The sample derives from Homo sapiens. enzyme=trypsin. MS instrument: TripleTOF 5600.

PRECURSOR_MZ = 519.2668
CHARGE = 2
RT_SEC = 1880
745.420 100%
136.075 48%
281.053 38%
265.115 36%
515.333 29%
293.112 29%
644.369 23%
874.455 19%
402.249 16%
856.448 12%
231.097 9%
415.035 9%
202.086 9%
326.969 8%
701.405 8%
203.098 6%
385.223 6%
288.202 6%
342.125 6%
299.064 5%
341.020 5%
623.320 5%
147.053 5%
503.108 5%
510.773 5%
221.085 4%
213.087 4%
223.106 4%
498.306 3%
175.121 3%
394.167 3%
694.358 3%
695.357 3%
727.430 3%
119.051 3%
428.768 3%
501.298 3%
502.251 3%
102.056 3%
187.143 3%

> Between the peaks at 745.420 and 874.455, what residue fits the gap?
It works out to 129.035, which fits glutamate (E) (residue mass 129.043).

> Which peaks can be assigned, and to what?
175.121: y(1)+ +R, 288.202: y(2)+ +L, 402.249: y(3)+ +N, 515.333: y(4)+ +L, 644.369: y(5)+ +E, 745.420: y(6)+ +T, 874.455: y(7)+ +E, 293.112: b(2)+ +YE, 394.167: b(3)+ +T, 385.223: y(3)-NH3+, 498.306: y(4)-NH3+, 856.448: y(7)-H2O+, 265.115: a(2)+, 213.087: ET-H2O internal, 231.097: ET internal, 102.056: imm(E), 136.075: imm(Y)

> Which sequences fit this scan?
YETELNLR (99%)

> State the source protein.
Keratin, type I cytoskeletal 14 (KRT14, P02533), residues 204 to 211.

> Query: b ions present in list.
b2 and b3.

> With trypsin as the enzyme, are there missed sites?
No.

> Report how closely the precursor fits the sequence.
With a calculated m/z of 519.2667, the error comes to +0.1 ppm.